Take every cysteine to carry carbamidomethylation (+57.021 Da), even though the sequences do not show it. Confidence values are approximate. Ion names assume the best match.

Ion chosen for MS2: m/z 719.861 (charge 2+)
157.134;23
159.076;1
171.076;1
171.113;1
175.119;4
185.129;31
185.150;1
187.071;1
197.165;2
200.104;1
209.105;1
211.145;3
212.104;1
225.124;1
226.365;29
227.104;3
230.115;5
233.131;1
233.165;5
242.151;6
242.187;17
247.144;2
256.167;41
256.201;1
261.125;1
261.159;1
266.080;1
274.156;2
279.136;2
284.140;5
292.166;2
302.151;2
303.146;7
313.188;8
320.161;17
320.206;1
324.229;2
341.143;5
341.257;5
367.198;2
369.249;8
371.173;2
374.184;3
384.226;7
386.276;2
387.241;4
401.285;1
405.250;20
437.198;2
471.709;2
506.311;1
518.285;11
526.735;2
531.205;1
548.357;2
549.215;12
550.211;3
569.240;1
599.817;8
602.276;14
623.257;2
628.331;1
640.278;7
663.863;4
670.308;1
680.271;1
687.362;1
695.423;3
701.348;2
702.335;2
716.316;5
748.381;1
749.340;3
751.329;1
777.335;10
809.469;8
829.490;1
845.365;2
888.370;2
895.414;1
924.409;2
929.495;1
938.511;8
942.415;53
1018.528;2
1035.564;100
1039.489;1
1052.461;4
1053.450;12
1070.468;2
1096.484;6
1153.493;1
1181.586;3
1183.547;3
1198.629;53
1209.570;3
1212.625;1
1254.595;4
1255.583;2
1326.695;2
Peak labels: y2 303.146, y3 374.184, y5 602.276, y6 716.316, y7 845.365, y8 942.415, y8^2 471.709, y9 1070.468, y10 1183.547, y11 1254.595, b2 185.129, b3 256.167, b4 369.249, y8-H2O 924.409, y9-H2O 1052.461, y9-NH3 1053.450, y9-H2O^2 526.735, a2 157.134, a4 341.257, int ALQ 313.188, int PEN 341.143, int PMAH 437.198, int PENPM 569.240, int PENPMA 640.278
Hits: {"AIALQPENPMAHF": "99%"}
Molecular formula: C65H99N17O18S | Calculated monoisotopic mass: 1437.7075 Da | Share of listed intensity explained: 36% | Neutral mass: 1437.707 Da | Stretches of unproven order: A1-I2, P9-M10, H12-F13

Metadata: The analysed material came from Homo sapiens. Experimental condition: strain: MCF7; material: cells; extract: pan-14-3-3 immunoprecipitation. Digestion: trypsin. Fragmentation: HCD; instrument: Orbitrap Exploris 480.